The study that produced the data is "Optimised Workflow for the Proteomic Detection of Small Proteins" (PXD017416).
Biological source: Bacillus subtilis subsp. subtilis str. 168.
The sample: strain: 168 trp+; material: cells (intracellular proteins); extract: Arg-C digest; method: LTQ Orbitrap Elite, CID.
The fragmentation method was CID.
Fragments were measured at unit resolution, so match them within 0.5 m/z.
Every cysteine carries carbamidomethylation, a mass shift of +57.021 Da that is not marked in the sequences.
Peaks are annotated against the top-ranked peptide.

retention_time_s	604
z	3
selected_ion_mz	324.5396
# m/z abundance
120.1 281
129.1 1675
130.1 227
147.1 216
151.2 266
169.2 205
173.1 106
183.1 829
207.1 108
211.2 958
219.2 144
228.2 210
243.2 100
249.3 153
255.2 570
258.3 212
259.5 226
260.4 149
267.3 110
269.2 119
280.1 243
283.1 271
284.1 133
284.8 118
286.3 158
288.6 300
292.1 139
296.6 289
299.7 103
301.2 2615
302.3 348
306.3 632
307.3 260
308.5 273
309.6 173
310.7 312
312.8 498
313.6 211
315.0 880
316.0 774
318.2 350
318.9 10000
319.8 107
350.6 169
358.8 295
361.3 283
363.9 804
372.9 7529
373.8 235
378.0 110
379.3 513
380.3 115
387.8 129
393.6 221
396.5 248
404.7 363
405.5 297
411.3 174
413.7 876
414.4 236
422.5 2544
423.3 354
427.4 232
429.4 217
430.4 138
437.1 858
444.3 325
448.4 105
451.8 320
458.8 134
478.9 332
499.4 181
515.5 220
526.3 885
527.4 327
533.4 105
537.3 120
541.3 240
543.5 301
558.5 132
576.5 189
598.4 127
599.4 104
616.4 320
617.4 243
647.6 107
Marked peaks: 147.1: y1, 301.2: y3, 429.4: y4, 372.9: y7^2+, 422.5: y8^2+, 228.2: b2, 129.1: y1-H2O, 211.2: b2-NH3, 526.3: b5-NH3, 413.7: b8^2+ or y8-NH3^2+, 318.9: prec-H2O^3+, 120.1: Imm-F, 527.4: b5-NH3 M+1
Peptide candidates:
* KVPAFKPGK, probability 0.99
Mods: none
Chemical formula: C47H78N12O10
Monoisotopic mass: 970.5964 Da
Error: +0.6 ppm
Cleavages seen: 5 of 8
Species: Bacillus subtilis
Neutral mass: 970.597 Da
Termini: one end was not made by the enzyme
Residues the ladder does not order: P3-F5, P7-G8